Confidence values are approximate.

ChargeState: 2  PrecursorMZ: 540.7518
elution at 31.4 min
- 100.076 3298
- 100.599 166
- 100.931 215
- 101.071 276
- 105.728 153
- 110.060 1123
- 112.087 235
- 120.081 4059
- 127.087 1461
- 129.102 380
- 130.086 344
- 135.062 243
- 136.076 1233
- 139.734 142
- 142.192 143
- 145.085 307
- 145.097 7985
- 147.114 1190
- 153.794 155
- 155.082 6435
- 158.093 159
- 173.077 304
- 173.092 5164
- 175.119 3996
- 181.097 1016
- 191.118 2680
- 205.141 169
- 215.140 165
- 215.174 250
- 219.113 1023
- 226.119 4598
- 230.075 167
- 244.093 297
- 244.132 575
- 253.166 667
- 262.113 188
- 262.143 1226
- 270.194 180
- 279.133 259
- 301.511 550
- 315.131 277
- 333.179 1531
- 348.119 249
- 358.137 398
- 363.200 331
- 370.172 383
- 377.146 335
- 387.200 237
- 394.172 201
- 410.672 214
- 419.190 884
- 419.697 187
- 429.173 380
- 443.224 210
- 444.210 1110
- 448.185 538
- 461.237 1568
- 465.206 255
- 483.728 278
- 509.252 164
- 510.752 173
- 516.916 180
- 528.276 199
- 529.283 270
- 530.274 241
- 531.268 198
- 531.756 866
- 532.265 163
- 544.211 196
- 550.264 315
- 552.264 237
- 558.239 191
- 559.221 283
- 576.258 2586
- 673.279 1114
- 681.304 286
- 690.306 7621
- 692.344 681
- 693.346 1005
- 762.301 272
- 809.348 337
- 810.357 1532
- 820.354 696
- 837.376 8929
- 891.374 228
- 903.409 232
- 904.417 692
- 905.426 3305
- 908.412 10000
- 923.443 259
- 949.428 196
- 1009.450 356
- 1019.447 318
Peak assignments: y1 (147.114) | y2 (262.143) | y3 (333.179) | y4 (461.237) | y5 (576.258) | y6 (690.306) | y7 (837.376) | y7++ (419.190) | y8 (908.412) | y9 (1009.450) | b2 (173.092) | b3 (244.132) | y1-H2O (129.102) | y1-NH3 (130.086) | y4-H2O (443.224) | y4-NH3 (444.210) | y6-NH3 (673.279) | y7-NH3 (820.354) | y7-NH3++ (410.672) | y8-NH3 (891.374) | b2-H2O (155.082) | b3-H2O (226.119) | a2 (145.097) | prec-H2O++ (531.756) | AF-CO internal (191.118) | AF internal (219.113) | ND internal (230.075) | DQ internal (244.093) | DQA internal (315.131) | NDQ internal (358.137) | FND internal (377.146) | NDQA internal (429.173) | AFND internal (448.185) | imm(Q) (101.071) | imm(F) (120.081)
Sequence: ATAFNDQADK
Assignment confidence: 99%
Mods: none
Mass error: +0.6 ppm
Intensity explained: 71%
Taxon: Gallus gallus
Order not fixed by the main ion series: none

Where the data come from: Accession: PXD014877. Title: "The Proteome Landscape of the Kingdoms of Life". Sample details: organism: Gallus gallus; fraction: high-pH fraction 7. The proteins had been digested by trypsin. Which instrument and fragmentation? Q Exactive and HCD.